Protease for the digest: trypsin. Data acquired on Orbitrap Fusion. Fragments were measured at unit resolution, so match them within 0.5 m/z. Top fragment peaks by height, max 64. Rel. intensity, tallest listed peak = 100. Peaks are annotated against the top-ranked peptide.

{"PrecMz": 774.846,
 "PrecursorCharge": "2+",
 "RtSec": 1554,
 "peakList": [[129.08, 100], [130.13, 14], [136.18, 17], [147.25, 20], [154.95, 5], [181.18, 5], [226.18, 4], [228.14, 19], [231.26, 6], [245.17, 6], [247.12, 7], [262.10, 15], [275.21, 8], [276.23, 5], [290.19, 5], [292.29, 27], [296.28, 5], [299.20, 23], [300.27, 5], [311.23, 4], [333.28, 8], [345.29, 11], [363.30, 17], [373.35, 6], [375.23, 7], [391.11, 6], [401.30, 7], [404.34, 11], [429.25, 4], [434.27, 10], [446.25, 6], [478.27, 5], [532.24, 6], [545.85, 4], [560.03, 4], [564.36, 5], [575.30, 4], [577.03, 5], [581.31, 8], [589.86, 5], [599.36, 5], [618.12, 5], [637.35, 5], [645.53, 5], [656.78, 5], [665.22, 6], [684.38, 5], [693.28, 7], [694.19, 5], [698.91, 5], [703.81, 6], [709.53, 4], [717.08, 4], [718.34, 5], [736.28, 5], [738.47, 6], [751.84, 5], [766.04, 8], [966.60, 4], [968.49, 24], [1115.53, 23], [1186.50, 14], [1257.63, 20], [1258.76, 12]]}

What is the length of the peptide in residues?
Residue count: 14.

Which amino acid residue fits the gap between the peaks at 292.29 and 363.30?
The gap equals 71.01 and corresponds to alanine (A), which has a residue mass of 71.04.

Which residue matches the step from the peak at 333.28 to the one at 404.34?
The spacing of 71.06 matches alanine (A), whose residue mass is 71.04.

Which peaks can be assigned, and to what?
147.25 y1
262.10 y2
333.28 y3
404.34 y4
532.24 y5
738.47 y7
968.49 y9
1115.53 y10
1186.50 y11
1257.63 y12
292.29 b2
363.30 b3
581.31 b5
129.08 y1-H2O
245.17 y2-NH3
275.21 b2-NH3
345.29 b3-H2O
564.36 b5-NH3
434.27 b4 or y8++
766.04 parent-H2O++
1258.76 y12 M+1

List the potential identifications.
- YKAAFTECCQAADK | 0.99

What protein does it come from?
Albumin (ALB, P02768), residues 185 to 198.

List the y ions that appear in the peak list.
y1, y2, y3, y4, y5, y7, y9, y10, y11 and y12.